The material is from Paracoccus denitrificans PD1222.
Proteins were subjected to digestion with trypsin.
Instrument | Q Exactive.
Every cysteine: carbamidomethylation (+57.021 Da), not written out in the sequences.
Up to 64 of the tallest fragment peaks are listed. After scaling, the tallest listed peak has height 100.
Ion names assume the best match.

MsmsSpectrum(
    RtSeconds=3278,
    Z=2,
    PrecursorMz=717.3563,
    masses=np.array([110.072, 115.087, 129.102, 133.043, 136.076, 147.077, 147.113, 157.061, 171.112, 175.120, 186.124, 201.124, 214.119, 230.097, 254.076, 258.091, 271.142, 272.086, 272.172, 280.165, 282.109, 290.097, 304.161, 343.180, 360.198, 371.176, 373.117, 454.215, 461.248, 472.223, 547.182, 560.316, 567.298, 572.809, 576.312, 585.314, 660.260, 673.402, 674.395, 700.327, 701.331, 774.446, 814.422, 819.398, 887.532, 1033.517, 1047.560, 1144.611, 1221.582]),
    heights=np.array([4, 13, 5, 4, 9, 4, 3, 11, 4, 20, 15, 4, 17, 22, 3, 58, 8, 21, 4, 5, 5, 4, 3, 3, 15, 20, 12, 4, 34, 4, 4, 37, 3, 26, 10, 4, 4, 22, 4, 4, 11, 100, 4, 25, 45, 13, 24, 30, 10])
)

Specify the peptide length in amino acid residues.
14 residues.

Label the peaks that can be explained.
175.120 -> y1 +R, 360.198 -> y4 +GGA, 461.248 -> y5 +T, 560.316 -> y6 +V, 673.402 -> y7 +L, 774.446 -> y8 +T, 887.532 -> y9 +I, 1047.560 -> y10 +C, 1144.611 -> y11 +P, 572.809 -> y11++, 290.097 -> b3 +SSD, 547.182 -> b5 +PC, 660.260 -> b6 +I, 157.061 -> b2-H2O, 272.086 -> b3-H2O, 147.077 -> a2, 201.124 -> int. VT, 230.097 -> int. PC-CO, 258.091 -> int. PC, 371.176 -> int. PCI, 373.117 -> int. DPC, 472.223 -> int. PCIT, 133.043 -> immonium C(cam)

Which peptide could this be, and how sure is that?
1. SSDPCITLVTGGAR: 0.99

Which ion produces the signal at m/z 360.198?
For m/z 360.198, the assignment is y4: the last 4 residues (GGAR), charge 1+.

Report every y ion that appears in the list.
y1, y4, y5, y6, y7, y8, y9, y10 and y11.

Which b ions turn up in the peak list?
b3, b5 and b6.